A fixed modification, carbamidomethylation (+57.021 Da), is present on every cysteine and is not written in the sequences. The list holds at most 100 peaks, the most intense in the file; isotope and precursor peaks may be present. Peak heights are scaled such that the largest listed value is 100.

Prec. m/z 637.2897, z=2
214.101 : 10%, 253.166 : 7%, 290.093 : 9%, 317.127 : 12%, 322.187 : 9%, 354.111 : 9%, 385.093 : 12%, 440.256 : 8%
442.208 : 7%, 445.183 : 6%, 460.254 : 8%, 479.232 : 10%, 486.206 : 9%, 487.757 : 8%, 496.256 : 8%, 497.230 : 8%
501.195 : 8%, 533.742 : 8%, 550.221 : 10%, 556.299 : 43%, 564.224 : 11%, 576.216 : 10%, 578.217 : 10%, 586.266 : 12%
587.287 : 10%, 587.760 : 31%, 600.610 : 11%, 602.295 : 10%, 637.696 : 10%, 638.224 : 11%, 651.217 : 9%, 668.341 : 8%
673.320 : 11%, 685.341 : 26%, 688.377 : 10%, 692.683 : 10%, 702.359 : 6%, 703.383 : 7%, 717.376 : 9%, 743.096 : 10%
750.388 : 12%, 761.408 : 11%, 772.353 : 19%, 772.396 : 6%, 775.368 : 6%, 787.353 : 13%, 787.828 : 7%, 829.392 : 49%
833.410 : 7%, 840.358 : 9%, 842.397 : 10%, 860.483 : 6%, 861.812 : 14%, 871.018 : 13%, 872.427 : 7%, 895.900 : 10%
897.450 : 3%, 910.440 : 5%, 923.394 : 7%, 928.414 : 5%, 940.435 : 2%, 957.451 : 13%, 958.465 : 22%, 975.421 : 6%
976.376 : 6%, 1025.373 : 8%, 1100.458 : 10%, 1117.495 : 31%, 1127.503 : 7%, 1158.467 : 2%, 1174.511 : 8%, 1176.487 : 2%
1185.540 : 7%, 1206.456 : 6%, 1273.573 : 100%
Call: VGCQGSEPHFR
Probability correct: 99%
Also possible: none in contention
Modified residues: only the fixed ones | Molecular formula: C53H80N18O17S | Mass error: -1.7 ppm | Share of listed intensity explained: 39% | Cleavages seen: 7 of 10 | Protein: Sulfhydryl oxidase 1 (Qsox1, Q8BND5) | Location: 394-404 | Measured neutral mass: 1272.565 Da | Order not fixed by the main ion series: G5-S6, P8-H9, F10-R11
Peak assignments: 1273.573: precursor, 829.392: y7, 556.299: y4, 587.760: y10²⁺, 1117.495: y9, 685.341: y5, 957.451: y8, 317.127: b3, 479.232: y8²⁺, 1100.458: y9-NH3, 322.187: y2, 1174.511: y10, 445.183: b4, 940.435: y8-NH3

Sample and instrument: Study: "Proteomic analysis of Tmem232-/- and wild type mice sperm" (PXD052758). Biological source: Mus musculus. Sample conditions: material: sperm from caudal epididymis; time: 8 weeks old; multiplexed genotypes: Tmem232 knockout and wild type. The protease here was trypsin. Acquisition was done on timsTOF Pro. Peaks come from MaxQuant's processed lists, in which most multiply charged fragments are given as 1+.